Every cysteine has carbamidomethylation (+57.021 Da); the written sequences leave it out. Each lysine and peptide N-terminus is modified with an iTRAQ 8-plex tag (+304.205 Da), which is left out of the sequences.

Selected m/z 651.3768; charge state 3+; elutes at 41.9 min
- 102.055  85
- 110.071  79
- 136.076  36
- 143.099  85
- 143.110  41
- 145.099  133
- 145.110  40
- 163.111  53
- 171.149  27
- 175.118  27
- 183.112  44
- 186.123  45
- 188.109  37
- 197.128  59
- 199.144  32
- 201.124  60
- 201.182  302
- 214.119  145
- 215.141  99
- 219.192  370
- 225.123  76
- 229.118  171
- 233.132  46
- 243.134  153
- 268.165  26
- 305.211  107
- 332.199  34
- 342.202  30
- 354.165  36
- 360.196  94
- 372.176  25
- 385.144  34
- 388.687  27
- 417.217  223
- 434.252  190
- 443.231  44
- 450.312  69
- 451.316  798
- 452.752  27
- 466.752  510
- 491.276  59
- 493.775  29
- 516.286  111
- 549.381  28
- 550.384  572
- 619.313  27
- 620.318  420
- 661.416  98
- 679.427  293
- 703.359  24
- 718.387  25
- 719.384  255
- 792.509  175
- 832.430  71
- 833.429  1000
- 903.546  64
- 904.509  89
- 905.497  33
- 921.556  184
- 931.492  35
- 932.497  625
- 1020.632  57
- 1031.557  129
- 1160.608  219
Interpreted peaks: 451.316 y1, 550.384 y2, 679.427 y3, 792.509 y4, 921.556 y5, 1020.632 y6, 434.252 b1, 491.276 b2, 620.318 b3, 719.384 b4, 833.429 b5, 932.497 b6, 1031.557 b7, 1160.608 b8, 661.416 y3-H2O, 903.546 y5-H2O, 171.149 int. VV-CO, 186.123 int. VN-CO, 199.144 int. VV, 201.124 int. EV-CO, 214.119 int. VN, 215.141 int. EL-CO, 225.123 int. EL-H2O, 229.118 int. EV, 243.134 int. EL, 342.202 int. VEL, 354.165 int. ELE-H2O, 372.176 int. ELE, 102.055 Imm-E, 305.211 tag ion
Putative peptide: EGEVNVVELEVK
Chance of being right: 99%
Modified residues: only the fixed ones; Monoisotopic mass: 1951.1087 Da; Mass error: -0.1 ppm; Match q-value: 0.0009; Measured neutral mass: 1951.109 Da; Order taken from the database: none

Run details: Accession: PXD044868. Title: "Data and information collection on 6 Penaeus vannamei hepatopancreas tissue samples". Taxon: Penaeus vannamei. Sample conditions: material: hepatopancreas; treatment: white spot syndrome virus infection; time: 12 h post infection. Digested with trypsin. Note that the instrument was Q Exactive HF.